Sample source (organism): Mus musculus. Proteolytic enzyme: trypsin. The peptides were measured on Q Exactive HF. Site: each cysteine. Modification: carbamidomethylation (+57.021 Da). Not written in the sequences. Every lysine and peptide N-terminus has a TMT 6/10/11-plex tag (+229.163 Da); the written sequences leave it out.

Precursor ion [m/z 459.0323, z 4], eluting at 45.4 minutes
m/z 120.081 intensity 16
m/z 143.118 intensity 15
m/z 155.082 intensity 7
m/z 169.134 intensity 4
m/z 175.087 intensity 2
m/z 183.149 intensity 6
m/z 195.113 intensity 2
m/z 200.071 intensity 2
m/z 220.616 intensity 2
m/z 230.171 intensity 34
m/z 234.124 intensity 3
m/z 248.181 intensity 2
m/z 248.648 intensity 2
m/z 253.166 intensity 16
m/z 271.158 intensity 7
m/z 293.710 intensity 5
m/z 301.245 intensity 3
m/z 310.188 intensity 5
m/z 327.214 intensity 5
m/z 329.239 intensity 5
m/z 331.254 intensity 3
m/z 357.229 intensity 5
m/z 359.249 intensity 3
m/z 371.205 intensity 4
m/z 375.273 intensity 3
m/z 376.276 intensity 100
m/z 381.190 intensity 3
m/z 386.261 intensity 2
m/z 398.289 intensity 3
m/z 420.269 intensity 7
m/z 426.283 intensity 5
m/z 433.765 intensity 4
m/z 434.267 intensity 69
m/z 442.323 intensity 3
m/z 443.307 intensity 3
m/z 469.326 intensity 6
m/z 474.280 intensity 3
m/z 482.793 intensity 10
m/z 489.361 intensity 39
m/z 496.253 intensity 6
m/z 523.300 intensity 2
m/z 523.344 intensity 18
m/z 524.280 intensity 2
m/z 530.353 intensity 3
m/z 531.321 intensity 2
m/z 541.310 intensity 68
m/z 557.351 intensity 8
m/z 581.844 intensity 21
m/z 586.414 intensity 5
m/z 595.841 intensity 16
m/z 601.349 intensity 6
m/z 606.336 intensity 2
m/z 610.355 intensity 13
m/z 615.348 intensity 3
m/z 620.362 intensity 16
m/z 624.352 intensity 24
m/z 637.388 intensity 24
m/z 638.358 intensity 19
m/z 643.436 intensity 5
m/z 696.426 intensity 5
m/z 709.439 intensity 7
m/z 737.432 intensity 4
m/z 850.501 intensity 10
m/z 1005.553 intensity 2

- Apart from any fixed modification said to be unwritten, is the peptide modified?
  The answer is no.

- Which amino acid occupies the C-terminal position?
  Lysine, K.

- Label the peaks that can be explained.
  [(155.082, "int PG"), (195.113, "int PP"), (230.171, "cleaved tag"), (293.710, "y3++"), (301.245, "a1"), (329.239, "b1"), (357.229, "b4++"), (359.249, "y1-NH3"), (376.276, "y1"), (434.267, "b6++"), (442.323, "b2"), (474.280, "b7-NH3++"), (482.793, "b7++"), (489.361, "y2"), (531.321, "b8++"), (557.351, "b3"), (586.414, "y3"), (595.841, "b9++"), (615.348, "b10-H2O++"), (624.352, "b10++"), (643.436, "y4"), (696.426, "b4-NH3"), (850.501, "b6-NH3")]

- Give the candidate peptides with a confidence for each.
  VLDRPGPPEGPLK 0.99

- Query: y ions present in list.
  y1, y2, y3 and y4.

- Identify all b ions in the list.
  b1, b2, b3, b4, b6, b7, b8, b9 and b10.

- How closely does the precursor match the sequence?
  Referenced to the computed m/z of 459.0304, the error is +4.1 ppm.